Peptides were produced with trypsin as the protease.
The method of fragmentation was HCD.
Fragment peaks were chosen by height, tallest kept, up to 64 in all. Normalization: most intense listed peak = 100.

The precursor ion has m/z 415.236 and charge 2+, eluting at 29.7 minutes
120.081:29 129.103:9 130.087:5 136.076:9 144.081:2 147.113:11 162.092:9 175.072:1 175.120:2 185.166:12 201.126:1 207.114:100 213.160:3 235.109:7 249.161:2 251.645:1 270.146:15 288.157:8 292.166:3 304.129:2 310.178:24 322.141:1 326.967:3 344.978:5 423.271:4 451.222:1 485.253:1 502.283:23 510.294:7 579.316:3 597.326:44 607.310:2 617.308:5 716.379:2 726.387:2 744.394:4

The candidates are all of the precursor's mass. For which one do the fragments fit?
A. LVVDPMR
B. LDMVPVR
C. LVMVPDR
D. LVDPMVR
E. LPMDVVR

D fits best.

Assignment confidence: confident, 99%
Peak labels:
| m/z | ion |
|---|---|
| 175.120 | y_1 |
| 185.166 | a_2 |
| 213.160 | b_2 |
| 251.645 | y_4^2+ |
| 310.178 | b_3-18 |
| 485.253 | y_4-17 |
| 502.283 | y_4 |
| 617.308 | y_5 |
| 716.379 | y_6 |
Likely also present: SFSSLYK [z=2] - y_1 147.113, b_2 235.109, b_3 322.141, y_4 510.294, y_5 597.326, y_6 744.394